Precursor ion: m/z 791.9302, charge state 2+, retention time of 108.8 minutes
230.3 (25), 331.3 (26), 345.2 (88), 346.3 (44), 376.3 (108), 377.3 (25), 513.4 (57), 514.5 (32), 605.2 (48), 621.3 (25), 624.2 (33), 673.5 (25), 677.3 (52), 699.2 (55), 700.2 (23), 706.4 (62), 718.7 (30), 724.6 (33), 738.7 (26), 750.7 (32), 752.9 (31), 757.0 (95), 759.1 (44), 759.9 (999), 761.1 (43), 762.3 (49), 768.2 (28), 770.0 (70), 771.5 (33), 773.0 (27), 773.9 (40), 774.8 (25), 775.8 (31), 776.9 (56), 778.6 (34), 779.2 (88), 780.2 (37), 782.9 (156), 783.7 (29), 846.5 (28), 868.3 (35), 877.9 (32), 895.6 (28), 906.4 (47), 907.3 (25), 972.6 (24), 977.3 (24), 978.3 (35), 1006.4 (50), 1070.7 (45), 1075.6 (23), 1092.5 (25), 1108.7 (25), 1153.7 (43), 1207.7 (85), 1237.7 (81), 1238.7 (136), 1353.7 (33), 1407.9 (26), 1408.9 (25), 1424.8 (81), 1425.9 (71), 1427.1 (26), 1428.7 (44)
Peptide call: (tmt)-TVFEAEWDK(tmt)
Reliability: strong, 90%
Other contenders: none in contention
Modifications: a TMT 6/10/11-plex tag on the N-terminus and a TMT 6/10/11-plex tag on K9
Theoretical neutral mass: 1581.8445 Da
Bonds covered: 7 of 8
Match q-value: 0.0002
From protein: Xenotropic and polytropic retrovirus receptor 1 (PAPYR_6566, A0ABQ8UF22)
Order taken from the database: A5-E6
Fragment matches:
376.3,y1
677.3,y3
1006.4,y6
1153.7,y7
331.3,b1
706.4,b4
906.4,b6
1092.5,b7
1207.7,b8
782.9,parent-H2O(2+)
377.3,y1 iso1
907.3,b6 iso1

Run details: Taxon: Paratrimastix pyriformis. Sample details: material: cells; tmt channels: differential centrifugation subcellular fractions (LOPIT). Digestion of the proteins employed trypsin. Instrument = Orbitrap Fusion; fragmentation = CID. Fragments were measured at unit resolution, so match them within 0.5 m/z.